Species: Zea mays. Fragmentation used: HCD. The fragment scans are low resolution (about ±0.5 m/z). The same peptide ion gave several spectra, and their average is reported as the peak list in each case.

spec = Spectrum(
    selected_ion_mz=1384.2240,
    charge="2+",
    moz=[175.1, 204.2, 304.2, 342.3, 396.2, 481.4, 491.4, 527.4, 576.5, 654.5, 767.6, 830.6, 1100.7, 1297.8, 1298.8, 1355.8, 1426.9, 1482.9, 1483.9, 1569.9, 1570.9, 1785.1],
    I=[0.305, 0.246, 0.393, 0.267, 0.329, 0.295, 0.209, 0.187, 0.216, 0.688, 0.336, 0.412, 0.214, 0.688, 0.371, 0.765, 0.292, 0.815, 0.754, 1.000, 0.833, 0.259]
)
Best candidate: AAALQAGALGC[Carbamidomethyl]TISGAGPTVVAVIQGEER (90%)
Modifications: carbamidomethylation on C11
Molecular formula: C117H199N35O40S
Calculated mass: 2766.4334 Da
Intensity explained: 67%
Stretches of unproven order: A1-A8, G10-I13, G15-G17, P18-A22, V23-E27
Assignments:
  175.1 y1
  304.2 y2
  654.5 b8
  767.6 b9
  830.6 y7
  1297.8 y12
  1298.8 y12 13C
  1482.9 y15
  1483.9 y15 13C
  1569.9 y16
  1570.9 y16 13C